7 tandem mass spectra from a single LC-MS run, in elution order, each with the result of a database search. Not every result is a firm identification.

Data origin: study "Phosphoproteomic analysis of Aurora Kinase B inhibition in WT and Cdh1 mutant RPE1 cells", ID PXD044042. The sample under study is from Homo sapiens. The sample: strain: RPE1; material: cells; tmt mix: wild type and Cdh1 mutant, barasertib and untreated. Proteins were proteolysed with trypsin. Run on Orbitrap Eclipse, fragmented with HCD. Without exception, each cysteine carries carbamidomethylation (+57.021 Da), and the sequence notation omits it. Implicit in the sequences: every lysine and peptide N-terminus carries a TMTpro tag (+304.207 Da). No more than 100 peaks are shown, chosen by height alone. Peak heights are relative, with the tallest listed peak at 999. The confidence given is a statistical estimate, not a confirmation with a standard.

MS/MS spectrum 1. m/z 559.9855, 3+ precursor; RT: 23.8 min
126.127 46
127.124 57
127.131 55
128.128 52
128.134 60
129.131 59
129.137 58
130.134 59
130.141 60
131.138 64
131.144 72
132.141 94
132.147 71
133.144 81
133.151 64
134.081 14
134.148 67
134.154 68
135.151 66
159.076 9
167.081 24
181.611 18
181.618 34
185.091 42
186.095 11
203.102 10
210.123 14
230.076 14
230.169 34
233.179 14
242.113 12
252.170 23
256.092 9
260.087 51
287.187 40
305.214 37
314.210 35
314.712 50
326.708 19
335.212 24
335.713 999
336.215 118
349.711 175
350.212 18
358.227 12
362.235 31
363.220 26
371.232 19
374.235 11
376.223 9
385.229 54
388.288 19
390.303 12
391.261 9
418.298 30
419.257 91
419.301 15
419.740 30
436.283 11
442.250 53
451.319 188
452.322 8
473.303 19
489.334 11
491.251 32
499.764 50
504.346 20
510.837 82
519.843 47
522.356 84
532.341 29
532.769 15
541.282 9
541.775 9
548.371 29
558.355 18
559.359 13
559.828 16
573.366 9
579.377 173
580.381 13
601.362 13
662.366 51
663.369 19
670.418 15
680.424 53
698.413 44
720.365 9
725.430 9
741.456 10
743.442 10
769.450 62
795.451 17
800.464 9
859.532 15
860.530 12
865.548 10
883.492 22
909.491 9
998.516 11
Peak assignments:
ion	m/z
y1+	451.319
y2+	522.356
y3+	579.377
y4+	680.424
y5+	795.451
y6+	909.491
b1+	362.235
b2+	419.257
b3+	532.341
b4+	601.362
b5+	698.413
b6+	769.450
b7+	883.492
b8+	998.516
a2+	391.261
a3+	504.346
a4+	573.366
a5+	670.418
a6+	741.456
cleaved tag	305.214
reporter	126.127
reporter	127.124
reporter	127.131
reporter	128.128
reporter	128.134
reporter	129.131
reporter	129.137
reporter	130.134
reporter	130.141
reporter	131.138
reporter	131.144
reporter	132.141
reporter	132.147
reporter	133.144
reporter	133.151
reporter	134.148
reporter	134.154
reporter	135.151
y1+ M+1	452.322
y3+ M+1	580.381
Peptide: GGLS[Dehydrated]PANDTGAK, 0.90
Protein match: Glycylpeptide N-tetradecanoyltransferase 1 (NMT1, P30419)
Protein's organism: Homo sapiens
Neutral mass: 1676.935 Da

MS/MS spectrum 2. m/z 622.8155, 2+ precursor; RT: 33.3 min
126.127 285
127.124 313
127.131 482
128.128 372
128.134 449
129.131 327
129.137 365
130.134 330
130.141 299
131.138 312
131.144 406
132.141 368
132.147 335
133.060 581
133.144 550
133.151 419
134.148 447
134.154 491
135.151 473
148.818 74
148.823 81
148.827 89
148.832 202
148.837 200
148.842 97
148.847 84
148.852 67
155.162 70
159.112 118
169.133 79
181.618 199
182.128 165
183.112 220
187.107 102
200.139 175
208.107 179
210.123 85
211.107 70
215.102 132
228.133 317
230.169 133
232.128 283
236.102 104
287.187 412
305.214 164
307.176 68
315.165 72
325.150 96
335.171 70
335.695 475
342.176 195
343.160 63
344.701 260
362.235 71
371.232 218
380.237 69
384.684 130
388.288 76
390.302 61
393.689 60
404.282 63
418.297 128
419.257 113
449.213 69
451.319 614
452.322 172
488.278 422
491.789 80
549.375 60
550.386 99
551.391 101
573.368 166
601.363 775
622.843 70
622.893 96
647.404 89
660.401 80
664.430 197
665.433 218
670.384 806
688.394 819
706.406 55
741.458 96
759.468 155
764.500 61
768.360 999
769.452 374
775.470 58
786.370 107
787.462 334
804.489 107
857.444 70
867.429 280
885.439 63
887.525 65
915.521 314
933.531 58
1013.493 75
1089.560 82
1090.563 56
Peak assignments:
ion	m/z
y2+	232.128
b1+	362.235
b2+	419.257
b5+	786.370
b6+	885.439
b7+	1013.493
y2-NH3+	215.102
y3-H2O+	342.176
y3-NH3+	343.160
b3-H3PO4+	488.278
b4-H3PO4+	601.363
b5-H3PO4+	688.394
b5-H2O+	768.360
b6-H3PO4+	787.462
b6-H2O+	867.429
b7-H3PO4+	915.521
a6+	857.444
SVQ internal	315.165
cleaved tag	305.214
reporter	126.127
reporter	127.124
reporter	127.131
reporter	128.128
reporter	128.134
reporter	129.131
reporter	129.137
reporter	130.134
reporter	130.141
reporter	131.138
reporter	131.144
reporter	132.141
reporter	132.147
reporter	133.144
reporter	133.151
reporter	134.148
reporter	134.154
reporter	135.151
Peptide: GGS[Phospho]ISVQVN, 0.99
Protein match: Nucleolar and coiled-body phosphoprotein 1 (NOLC1, Q14978)
Protein's organism: Homo sapiens
Neutral mass: 1243.616 Da

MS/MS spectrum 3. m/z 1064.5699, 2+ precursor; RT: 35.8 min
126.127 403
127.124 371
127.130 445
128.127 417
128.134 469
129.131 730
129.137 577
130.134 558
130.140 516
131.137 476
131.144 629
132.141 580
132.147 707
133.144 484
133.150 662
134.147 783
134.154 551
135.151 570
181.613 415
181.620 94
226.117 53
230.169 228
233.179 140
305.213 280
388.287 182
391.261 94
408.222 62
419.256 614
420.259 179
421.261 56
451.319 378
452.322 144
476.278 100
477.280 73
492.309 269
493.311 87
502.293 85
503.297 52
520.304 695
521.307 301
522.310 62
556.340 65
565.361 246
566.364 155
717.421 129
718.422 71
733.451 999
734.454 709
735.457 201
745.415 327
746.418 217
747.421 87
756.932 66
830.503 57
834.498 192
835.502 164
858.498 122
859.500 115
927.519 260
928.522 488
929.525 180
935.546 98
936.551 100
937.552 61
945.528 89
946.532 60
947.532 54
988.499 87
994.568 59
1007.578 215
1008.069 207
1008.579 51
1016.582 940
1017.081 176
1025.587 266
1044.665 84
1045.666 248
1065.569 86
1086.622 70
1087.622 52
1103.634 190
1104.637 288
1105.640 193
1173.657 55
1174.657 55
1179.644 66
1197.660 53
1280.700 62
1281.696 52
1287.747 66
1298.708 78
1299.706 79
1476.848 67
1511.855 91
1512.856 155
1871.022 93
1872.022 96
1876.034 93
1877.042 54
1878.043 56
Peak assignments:
ion	m/z
y1+	451.319
y2+	565.361
y4+	733.451
y5+	834.498
y6+	935.546
y8+	1103.634
b1+	419.256
b2+	520.304
b4+	745.415
b5+	858.498
b2-H2O+	502.293
b6-H3PO4+	927.519
a1+	391.261
a2+	492.309
a4+	717.421
a5+	830.503
PQ internal	226.117
cleaved tag	305.213
reporter	126.127
reporter	127.124
reporter	127.130
reporter	128.127
reporter	128.134
reporter	129.131
reporter	129.137
reporter	130.134
reporter	130.140
reporter	131.137
reporter	131.144
reporter	132.141
reporter	132.147
reporter	133.144
reporter	133.150
reporter	134.147
reporter	134.154
reporter	135.151
b1+ M+1	420.259
b1+ M+2	421.261
y1+ M+1	452.322
a2+ M+1	493.311
b2-H2O+ M+1	503.297
b2+ M+1	521.307
b2+ M+2	522.310
y2+ M+1	566.364
a4+ M+1	718.422
y4+ M+1	734.454
y4+ M+2	735.457
b4+ M+1	746.418
b4+ M+2	747.421
y5+ M+1	835.502
b5+ M+1	859.500
y6+ M+1	936.551
y6+ M+2	937.552
Peptide: NTPQLS[Phospho]PATTPANK, 0.99
Protein match: GTPase-activating protein and VPS9 domain-containing protein 1 (GAPVD1, Q14C86)
Protein's organism: Homo sapiens
Neutral mass: 2127.125 Da

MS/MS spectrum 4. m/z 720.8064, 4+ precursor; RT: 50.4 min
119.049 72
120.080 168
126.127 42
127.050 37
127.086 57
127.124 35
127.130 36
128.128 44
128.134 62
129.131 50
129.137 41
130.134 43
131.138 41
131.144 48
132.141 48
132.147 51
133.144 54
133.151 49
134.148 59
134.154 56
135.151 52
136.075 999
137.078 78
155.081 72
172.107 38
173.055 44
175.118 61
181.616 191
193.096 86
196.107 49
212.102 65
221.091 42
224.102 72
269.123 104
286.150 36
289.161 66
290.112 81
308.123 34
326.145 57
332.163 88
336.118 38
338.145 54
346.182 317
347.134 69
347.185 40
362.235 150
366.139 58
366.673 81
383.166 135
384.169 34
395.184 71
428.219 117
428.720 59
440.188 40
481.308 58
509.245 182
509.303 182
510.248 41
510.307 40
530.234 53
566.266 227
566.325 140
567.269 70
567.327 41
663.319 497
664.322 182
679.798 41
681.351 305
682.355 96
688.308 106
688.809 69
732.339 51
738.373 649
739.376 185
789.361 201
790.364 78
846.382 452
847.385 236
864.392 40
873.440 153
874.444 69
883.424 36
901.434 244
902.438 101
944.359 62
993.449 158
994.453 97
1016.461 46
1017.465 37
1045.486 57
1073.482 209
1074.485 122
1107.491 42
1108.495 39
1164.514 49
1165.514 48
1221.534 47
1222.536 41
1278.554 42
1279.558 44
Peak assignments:
ion	m/z
y1+	175.118
y3+	289.161
y4+	346.182
y5+	509.245
y6+	566.266
y7+	663.319
y7++	332.163
y10+	944.359
b1+	362.235
b2+	509.303
b3+	566.325
b4+	681.351
b5+	738.373
b6+	901.434
y8-H3PO4+	732.339
y8-H3PO4++	366.673
y9-H3PO4+	789.361
y9-H3PO4++	395.184
y10-H3PO4+	846.382
y11-H3PO4+	993.449
y12-H3PO4+	1107.491
y13-H3PO4+	1164.514
y14-H3PO4+	1221.534
y15-H3PO4+	1278.554
y16-H3PO4++	688.308
b6-H2O+	883.424
a2+	481.308
a6+	873.440
GP-CO internal	127.086
GP internal	155.081
GD internal	173.055
GY-CO internal	193.096
GGP internal	212.102
GY internal	221.091
GGGP internal	269.123
DGY internal	336.118
PGGGN internal	383.166
PGGGNF internal	530.234
immonium F	120.080
immonium Y	136.075
reporter	126.127
reporter	127.124
reporter	127.130
reporter	128.128
reporter	128.134
reporter	129.131
reporter	129.137
reporter	130.134
reporter	131.138
reporter	131.144
reporter	132.141
reporter	132.147
reporter	133.144
reporter	133.151
reporter	134.148
reporter	134.154
reporter	135.151
immonium Y M+1	137.078
y4+ M+1	347.185
PGGGN internal M+1	384.169
y5+ M+1	510.248
b2+ M+1	510.307
y6+ M+1	567.269
b3+ M+1	567.327
y7+ M+1	664.322
b4+ M+1	682.355
y16-H3PO4++ M+1	688.809
b5+ M+1	739.376
y9-H3PO4+ M+1	790.364
y10-H3PO4+ M+1	847.385
a6+ M+1	874.444
b6+ M+1	902.438
y11-H3PO4+ M+1	994.453
y12-H3PO4+ M+1	1108.495
y13-H3PO4+ M+1	1165.514
y14-H3PO4+ M+1	1222.536
y15-H3PO4+ M+1	1279.558
Peptide: GFGDGYNGYGGGPGGGNFGGS[Phospho]PGYGGGR via the M+1 peak, 0.90
Protein match: Heterogeneous nuclear ribonucleoproteins A2/B1 (HNRNPA2B1, P22626)
Protein's organism: Homo sapiens
Neutral mass: 2879.196 Da (M+1 peak)

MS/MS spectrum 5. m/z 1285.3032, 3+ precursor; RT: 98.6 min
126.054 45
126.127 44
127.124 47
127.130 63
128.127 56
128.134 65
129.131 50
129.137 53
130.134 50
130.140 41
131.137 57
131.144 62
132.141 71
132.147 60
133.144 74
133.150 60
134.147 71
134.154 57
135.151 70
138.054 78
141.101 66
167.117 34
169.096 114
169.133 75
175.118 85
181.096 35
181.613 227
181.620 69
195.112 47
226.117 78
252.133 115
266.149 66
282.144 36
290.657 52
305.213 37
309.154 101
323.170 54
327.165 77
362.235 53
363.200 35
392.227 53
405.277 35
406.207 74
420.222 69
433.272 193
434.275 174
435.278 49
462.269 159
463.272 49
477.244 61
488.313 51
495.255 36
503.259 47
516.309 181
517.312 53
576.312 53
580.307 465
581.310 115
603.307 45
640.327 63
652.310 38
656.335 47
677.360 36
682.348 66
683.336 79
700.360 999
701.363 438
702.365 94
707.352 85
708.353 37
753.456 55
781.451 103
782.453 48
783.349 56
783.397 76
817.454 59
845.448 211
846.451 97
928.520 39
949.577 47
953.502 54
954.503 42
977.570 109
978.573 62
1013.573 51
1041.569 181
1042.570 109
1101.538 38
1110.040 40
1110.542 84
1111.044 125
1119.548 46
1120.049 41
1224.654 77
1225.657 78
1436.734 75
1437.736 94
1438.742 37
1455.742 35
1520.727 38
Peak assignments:
ion	m/z
y1+	175.118
y5+	603.307
y6+	700.360
b1+	362.235
b2+	433.272
b3+	580.307
b4+	677.360
b6+	845.448
b8+	1041.569
y6-H2O+	682.348
y6-NH3+	683.336
y7-H3PO4+	783.397
y9-H3PO4+	953.502
y12-H3PO4+	1224.654
y14-H3PO4+	1436.734
y22-H3PO4++	1110.040
b3-CH4SO+	516.309
b6-CH4SO+	781.451
b8-CH4SO+	977.570
a2+	405.277
a6+	817.454
a8+	1013.573
PA-CO internal	141.101
PP-CO internal	167.117
PA internal	169.096
PP internal	195.112
PAG internal	226.117
PPG internal	252.133
PPA internal	266.149
APPG internal	323.170
PAGT internal	327.165
PPAP internal	363.200
PAPPG internal	420.222
PPAPV internal	462.269
PAGTPA internal	495.255
cleaved tag	305.213
reporter	126.127
reporter	127.124
reporter	127.130
reporter	128.127
reporter	128.134
reporter	129.131
reporter	129.137
reporter	130.134
reporter	130.140
reporter	131.137
reporter	131.144
reporter	132.141
reporter	132.147
reporter	133.144
reporter	133.150
reporter	134.147
reporter	134.154
reporter	135.151
PPAPV internal M+1	463.272
b3-CH4SO+ M+1	517.312
b3+ M+1	581.310
y6+ M+1	701.363
y6+ M+2	702.365
b6-CH4SO+ M+1	782.453
b6+ M+1	846.451
y9-H3PO4+ M+1	954.503
b8-CH4SO+ M+1	978.573
b8+ M+1	1042.570
y22-H3PO4++ M+1	1110.542
y22-H3PO4++ M+2	1111.044
y12-H3PO4+ M+1	1225.657
y14-H3PO4+ M+1	1437.736
y14-H3PO4+ M+2	1438.742
Peptide: GAM[Oxidation]PPAPVPAGTPAPPGPATMMPDGTLGLT[Phospho]PPTTER via the M+2 peak, 0.99
Protein match: Non-POU domain-containing octamer-binding protein (NONO, Q15233)
Protein's organism: Homo sapiens
Neutral mass: 3852.888 Da (M+2 peak)

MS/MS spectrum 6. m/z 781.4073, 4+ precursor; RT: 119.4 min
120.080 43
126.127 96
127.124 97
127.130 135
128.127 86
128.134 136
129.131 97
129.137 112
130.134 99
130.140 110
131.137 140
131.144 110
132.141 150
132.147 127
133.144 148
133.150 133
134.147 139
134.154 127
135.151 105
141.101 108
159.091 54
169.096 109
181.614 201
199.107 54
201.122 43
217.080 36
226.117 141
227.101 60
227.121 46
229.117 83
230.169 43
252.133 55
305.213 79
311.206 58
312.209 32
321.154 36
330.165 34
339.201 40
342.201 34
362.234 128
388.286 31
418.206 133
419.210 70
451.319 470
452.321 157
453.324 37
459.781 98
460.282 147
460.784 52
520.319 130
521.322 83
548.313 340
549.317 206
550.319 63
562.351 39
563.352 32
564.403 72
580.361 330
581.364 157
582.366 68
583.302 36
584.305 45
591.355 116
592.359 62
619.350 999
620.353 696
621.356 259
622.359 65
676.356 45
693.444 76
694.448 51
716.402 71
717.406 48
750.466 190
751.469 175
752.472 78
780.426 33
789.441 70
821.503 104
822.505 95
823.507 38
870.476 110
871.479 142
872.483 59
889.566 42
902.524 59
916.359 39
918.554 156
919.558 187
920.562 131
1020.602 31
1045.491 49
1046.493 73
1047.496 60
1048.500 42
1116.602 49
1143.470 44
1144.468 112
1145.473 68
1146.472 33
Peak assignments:
ion	m/z
y1+	451.319
y2+	580.361
y3+	693.444
y4+	750.466
y5+	821.503
y6+	918.554
y6++	459.781
b1+	362.234
b2+	548.313
b3+	619.350
b4+	716.402
b6+	870.476
y2-H2O+	562.351
a2+	520.319
a3+	591.355
AP-CO internal	141.101
AP internal	169.096
LD-CO internal	201.122
PAG internal	226.117
LD internal	229.117
PPG internal	252.133
PAGL internal	339.201
LDL internal	342.201
immonium W	159.091
cleaved tag	305.213
reporter	126.127
reporter	127.124
reporter	127.130
reporter	128.127
reporter	128.134
reporter	129.131
reporter	129.137
reporter	130.134
reporter	130.140
reporter	131.137
reporter	131.144
reporter	132.141
reporter	132.147
reporter	133.144
reporter	133.150
reporter	134.147
reporter	134.154
reporter	135.151
PAG internal M+1	227.121
y1+ M+1	452.321
y1+ M+2	453.324
y6++ M+1	460.282
y6++ M+2	460.784
a2+ M+1	521.322
b2+ M+1	549.317
b2+ M+2	550.319
y2-H2O+ M+1	563.352
y2+ M+1	581.364
y2+ M+2	582.366
a3+ M+1	592.359
b3+ M+1	620.353
b3+ M+2	621.356
b3+ M+3	622.359
y3+ M+1	694.448
b4+ M+1	717.406
y4+ M+1	751.469
y4+ M+2	752.472
y5+ M+1	822.505
y5+ M+2	823.507
b6+ M+1	871.479
b6+ M+2	872.483
y6+ M+1	919.558
y6+ M+2	920.562
Peptide: GWAPPGPSPSSGALDLLDT[Phospho]PAGLEK via the M+1 peak, 0.45; GWAPPGPS[Phospho]PSSGALDLLDTPAGLEK via the M+1 peak, 0.40; GWAPPGPSPSS[Phospho]GALDLLDTPAGLEK via the M+1 peak, 0.05; GWAPPGPSPS[Phospho]SGALDLLDTPAGLEK via the M+1 peak, 0.05
The doubt is over which residue is modified.
Protein match: Zinc finger MYM-type protein 3 (ZMYM3, Q14202)
Protein's organism: Homo sapiens
Neutral mass: 3121.600 Da (M+1 peak)

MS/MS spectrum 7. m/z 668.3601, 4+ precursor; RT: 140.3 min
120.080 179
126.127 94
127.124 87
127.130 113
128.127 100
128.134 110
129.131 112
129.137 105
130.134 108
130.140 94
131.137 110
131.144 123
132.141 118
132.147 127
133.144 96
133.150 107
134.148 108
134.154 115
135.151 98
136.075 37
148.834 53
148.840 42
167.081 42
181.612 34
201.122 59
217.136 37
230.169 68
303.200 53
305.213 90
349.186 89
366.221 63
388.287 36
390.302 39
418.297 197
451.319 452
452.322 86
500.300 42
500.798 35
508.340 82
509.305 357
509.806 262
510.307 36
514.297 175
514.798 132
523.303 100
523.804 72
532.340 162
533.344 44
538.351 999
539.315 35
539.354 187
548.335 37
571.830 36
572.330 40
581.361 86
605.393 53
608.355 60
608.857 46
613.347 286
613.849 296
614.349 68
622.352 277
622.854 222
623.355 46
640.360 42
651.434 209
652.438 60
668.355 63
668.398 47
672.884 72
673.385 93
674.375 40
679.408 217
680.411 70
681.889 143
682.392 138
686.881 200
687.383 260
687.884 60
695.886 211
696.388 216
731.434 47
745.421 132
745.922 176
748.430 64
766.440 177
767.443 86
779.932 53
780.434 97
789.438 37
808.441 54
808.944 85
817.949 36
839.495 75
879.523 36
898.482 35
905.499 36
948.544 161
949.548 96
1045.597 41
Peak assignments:
ion	m/z
y1+	451.319
y2+	538.351
y3+	651.434
y5+	839.495
b1+	418.297
b2+	532.340
b3+	679.408
b4+	766.440
b5+	879.523
b4-H2O+	748.430
b6-H3PO4+	948.544
b7-H3PO4+	1045.597
a1+	390.302
immonium F	120.080
cleaved tag	305.213
reporter	126.127
reporter	127.124
reporter	127.130
reporter	128.127
reporter	128.134
reporter	129.131
reporter	129.137
reporter	130.134
reporter	130.140
reporter	131.137
reporter	131.144
reporter	132.141
reporter	132.147
reporter	133.144
reporter	133.150
reporter	134.148
reporter	134.154
reporter	135.151
y1+ M+1	452.322
b2+ M+1	533.344
y2+ M+1	539.354
y3+ M+1	652.438
b3+ M+1	680.411
b4+ M+1	767.443
b6-H3PO4+ M+1	949.548
Peptide: LNFSIS[Phospho]PPTFVSGVGMLSK via the M+1 peak, 0.90
Protein match: Very large A-kinase anchor protein (CRYBG3, Q68DQ2)
Protein's organism: Homo sapiens
Neutral mass: 2669.411 Da (M+1 peak)